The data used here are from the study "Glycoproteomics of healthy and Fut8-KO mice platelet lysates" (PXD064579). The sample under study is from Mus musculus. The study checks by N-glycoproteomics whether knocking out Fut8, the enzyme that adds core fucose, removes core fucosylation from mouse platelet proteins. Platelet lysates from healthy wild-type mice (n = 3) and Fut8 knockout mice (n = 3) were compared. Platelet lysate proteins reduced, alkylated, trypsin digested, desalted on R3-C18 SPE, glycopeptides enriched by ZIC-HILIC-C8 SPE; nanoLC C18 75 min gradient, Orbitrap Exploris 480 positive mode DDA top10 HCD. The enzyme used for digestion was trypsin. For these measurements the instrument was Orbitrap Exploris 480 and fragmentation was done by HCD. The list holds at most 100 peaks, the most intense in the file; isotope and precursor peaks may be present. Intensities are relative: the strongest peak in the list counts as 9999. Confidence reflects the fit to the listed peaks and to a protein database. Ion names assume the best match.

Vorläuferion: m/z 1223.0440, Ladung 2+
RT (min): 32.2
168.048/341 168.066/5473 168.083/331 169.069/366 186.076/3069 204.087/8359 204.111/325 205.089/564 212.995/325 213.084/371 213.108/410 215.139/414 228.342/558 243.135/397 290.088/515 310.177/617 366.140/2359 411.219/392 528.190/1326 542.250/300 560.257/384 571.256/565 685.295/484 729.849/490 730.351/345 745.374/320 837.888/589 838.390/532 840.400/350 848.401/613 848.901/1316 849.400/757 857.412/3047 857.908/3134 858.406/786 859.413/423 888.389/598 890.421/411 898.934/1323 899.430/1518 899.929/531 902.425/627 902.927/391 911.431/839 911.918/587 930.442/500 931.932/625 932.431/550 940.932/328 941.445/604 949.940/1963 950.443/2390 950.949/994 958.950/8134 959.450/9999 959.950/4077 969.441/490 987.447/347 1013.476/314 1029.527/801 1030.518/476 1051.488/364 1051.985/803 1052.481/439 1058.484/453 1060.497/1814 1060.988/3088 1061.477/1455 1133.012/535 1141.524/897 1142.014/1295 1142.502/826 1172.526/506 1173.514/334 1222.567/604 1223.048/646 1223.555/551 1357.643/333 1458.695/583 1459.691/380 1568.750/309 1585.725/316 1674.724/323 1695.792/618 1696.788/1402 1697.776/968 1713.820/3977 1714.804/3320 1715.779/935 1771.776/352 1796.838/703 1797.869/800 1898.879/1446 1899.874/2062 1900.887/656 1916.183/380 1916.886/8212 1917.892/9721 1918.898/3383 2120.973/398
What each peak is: HexNAc-2H2O 168.07 | HexNAc-2H2O 13C 169.07 | HexNAc-H2O 186.08 | HexNAc 204.09 | HexNAc 13C 205.09 | a2 215.14 | b2 243.14 | y2 310.18 | HexHexNAc 366.14 | y3 411.22 | Hex2HexNAc 528.19 | b5-H2O 542.25 | b5 560.26 | y4 571.26 | y5 685.30 | b7 745.37 | Y0++ 857.41 | Y0++ 13C 857.91 | Y0++ 13C2 858.41 | b9 930.44 | Y1++ 958.95 | Y1++ 13C 959.45 | Y1++ 13C2 959.95 | y8 969.44 | b10 1029.53 | Y2++ 1060.50 | Y3++ 1141.52 | Y0 1713.82 | Y1 1916.89 | Y1 13C 1917.89 | Y1 13C2 1918.90
Top candidate: ELTDTGKNAVN[+730.2644]C[+57.0215]TYK via the M+1 peak (confidence 90%)
PTMs: an N-glycan of composition HexNAc2Hex2 on N11 and carbamidomethylation on C12; Matched intensity: 62%; Cleavages seen: 8 of 14; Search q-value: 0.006